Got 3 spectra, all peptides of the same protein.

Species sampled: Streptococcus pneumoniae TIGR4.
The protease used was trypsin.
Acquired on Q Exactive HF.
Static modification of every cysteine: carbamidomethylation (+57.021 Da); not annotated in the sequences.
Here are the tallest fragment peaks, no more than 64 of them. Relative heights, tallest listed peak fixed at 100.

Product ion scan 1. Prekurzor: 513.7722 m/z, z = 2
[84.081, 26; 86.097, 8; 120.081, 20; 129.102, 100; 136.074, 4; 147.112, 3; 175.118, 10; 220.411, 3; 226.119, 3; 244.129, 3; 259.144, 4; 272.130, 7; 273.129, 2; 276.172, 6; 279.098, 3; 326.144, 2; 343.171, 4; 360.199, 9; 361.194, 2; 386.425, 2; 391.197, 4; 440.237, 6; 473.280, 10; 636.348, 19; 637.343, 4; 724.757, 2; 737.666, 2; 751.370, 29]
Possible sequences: {"FKDYIANR": 0.99}
Ion assignments: {"y1": 175.118, "y3": 360.199, "y4": 473.280, "y5": 636.348, "y6": 751.370, "y7^2+": 440.237, "b2": 276.172, "b3": 391.197, "y2-NH3": 272.130, "y3-NH3": 343.171, "b2-NH3": 259.144, "internal-KD": 244.129, "internal-DY": 279.098, "immonium K-NH3": 84.081, "immonium L/I": 86.097, "immonium F": 120.081, "immonium Y": 136.074}

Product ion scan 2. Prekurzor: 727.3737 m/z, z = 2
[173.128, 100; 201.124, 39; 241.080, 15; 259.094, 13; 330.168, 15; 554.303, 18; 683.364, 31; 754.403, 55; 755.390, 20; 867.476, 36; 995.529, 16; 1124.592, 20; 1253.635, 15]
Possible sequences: {"SIEEQLAENHRK": 0.99}
Ion assignments: {"y5": 683.364, "y6": 754.403, "y7": 867.476, "y8": 995.529, "y9": 1124.592, "y10": 1253.635, "b2": 201.124, "b3": 330.168, "a2": 173.128, "internal-EE": 259.094}

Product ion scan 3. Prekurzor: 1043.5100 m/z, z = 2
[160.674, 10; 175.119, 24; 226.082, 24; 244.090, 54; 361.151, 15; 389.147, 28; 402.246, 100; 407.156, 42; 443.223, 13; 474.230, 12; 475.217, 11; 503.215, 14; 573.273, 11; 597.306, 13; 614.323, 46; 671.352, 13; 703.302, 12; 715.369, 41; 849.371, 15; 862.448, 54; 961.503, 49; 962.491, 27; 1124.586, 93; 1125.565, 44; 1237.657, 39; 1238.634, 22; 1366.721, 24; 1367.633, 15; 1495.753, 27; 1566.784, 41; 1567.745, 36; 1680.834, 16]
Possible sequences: {"ENYLAEEIYVFTPDGAVR": 0.99}
Ion assignments: {"y1": 175.119, "y4": 402.246, "y6": 614.323, "y7": 715.369, "y8": 862.448, "y9": 961.503, "y10": 1124.586, "y11": 1237.657, "y12": 1366.721, "y13": 1495.753, "y14": 1566.784, "b2": 244.090, "b3": 407.156, "b7": 849.371, "y6-NH3": 597.306, "b2-H2O": 226.082, "b3-H2O": 389.147, "b4-NH3": 503.215, "b5-H2O": 573.273, "b6-NH3": 703.302}

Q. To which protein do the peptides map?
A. GTP diphosphokinase (relA, A0A0H2UR16).

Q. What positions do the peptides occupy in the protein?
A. SIEEQLAENHRK (115-126), FKDYIANR (296-303), ENYLAEEIYVFTPDGAVR (387-404).

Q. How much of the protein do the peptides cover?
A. Covered residues: 38/740 (5%).